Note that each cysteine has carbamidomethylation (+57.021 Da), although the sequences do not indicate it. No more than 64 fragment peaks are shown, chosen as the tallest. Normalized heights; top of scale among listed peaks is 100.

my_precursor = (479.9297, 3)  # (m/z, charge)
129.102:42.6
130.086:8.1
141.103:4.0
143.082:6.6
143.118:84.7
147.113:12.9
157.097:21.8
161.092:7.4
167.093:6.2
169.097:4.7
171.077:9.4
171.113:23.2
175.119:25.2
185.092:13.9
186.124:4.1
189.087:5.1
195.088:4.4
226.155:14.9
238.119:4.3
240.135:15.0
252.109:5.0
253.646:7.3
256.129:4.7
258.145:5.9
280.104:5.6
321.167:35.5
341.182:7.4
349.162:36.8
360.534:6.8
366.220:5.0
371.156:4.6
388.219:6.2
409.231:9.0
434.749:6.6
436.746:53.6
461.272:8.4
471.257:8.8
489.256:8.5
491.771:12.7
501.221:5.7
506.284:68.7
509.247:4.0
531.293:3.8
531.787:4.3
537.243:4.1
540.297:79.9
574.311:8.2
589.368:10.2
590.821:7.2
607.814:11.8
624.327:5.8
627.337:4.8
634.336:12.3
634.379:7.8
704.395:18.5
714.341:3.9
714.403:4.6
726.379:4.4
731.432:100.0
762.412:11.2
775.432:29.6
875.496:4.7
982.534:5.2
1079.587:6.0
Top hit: GLSTPGGHPKPPHR (almost certain)
Mods: none | Elemental formula: C63H100N22O17 | Calculated monoisotopic mass: 1436.7637 Da | Mass error: +2.5 ppm | Matched intensity: 62% | Cleavages seen: 10 of 13 | Source protein: Splicing factor, proline- and glutamine-rich (SFPQ, P23246) | Organism: Homo sapiens | Measured neutral mass: 1436.767 Da
Marked peaks:
ion	m/z
a2	143.118
int(ST-CO)	161.092
int(GH-CO)	167.093
int(ST-H2O)	171.077
b2	171.113
y1	175.119
int(ST)	189.087
int(GH)	195.088
int(PK)	226.155
int(TPG-H2O)	238.119
b3-H2O	240.135
int(GGH)	252.109
y4 2+	253.646
int(TPG)	256.129
b3	258.145
b4-H2O	341.182
int(PGGH)	349.162
y6 2+	366.220
y3	409.231
y7 2+	434.749
y4-NH3	489.256
y9 2+	491.771
y4	506.284
y10-NH3 2+	531.787
y10 2+	540.297
int(PGGHPK)	574.311
y11 2+	590.821
y12 2+	634.336
y5	634.379
y6-NH3	714.403
y6	731.432
y9	982.534
y10	1079.587

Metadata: The biological source of the sample is Homo sapiens. Conditions of this sample: clinical group: histologically normal; time: fetal; material: liver; extract: basic reversed-phase peptide fractionation; method: basic reversed-phase fractionation, LTQ Orbitrap Elite; fraction: 31. The technique used to fragment the peptides was HCD.